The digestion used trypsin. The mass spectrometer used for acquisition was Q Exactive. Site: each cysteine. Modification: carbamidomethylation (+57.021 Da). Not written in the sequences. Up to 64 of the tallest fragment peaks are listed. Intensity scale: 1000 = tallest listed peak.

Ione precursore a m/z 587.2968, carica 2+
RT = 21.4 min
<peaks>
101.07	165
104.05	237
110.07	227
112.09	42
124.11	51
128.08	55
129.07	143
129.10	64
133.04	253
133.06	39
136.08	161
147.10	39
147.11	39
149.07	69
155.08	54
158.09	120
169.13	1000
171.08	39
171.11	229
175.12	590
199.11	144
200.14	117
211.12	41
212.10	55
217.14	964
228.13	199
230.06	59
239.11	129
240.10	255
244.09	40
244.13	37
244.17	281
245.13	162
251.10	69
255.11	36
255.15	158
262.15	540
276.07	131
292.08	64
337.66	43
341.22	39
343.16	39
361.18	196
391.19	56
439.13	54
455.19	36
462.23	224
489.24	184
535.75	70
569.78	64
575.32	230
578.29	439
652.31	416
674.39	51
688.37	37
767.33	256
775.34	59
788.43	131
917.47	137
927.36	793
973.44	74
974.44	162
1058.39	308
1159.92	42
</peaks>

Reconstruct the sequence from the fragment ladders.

Converting the precursor at m/z 587.2968 (2+) to neutral mass gives 1172.579 Da.

y series, read from the C-terminus, starting from water plus a proton (19.018):
y1 175.12: +156.10 = R
y2 262.15: +87.03 = S
y3 391.19: +129.04 = E
y4 462.23: +71.04 = A
y5 575.32: +113.09 = L/I
y6 674.39: +99.07 = V
y7 788.43: +114.04 = N
y8 917.47: +129.04 = E
MH+ minus the last y ion: 256.12 = a gap consistent with Q + Q

That gives [gap 256.12]ENVLAESR; these steps do not settle the rest. Each L may be isoleucine.

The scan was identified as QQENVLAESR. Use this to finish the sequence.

Gap 256.12 -> QQ (256.117)
Peptide mass: 1172.579 Da (calculated).

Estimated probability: 99%
Fragment assignments:
175.12  y1
262.15  y2
391.19  y3
462.23  y4
575.32  y5
674.39  y6
788.43  y7
917.47  y8
158.09  y1-NH3
239.11  b2-H2O
240.10  b2-NH3
101.07  a1
578.29  prec-H2O++
343.16  int ENV
112.09  R-NH3 immonium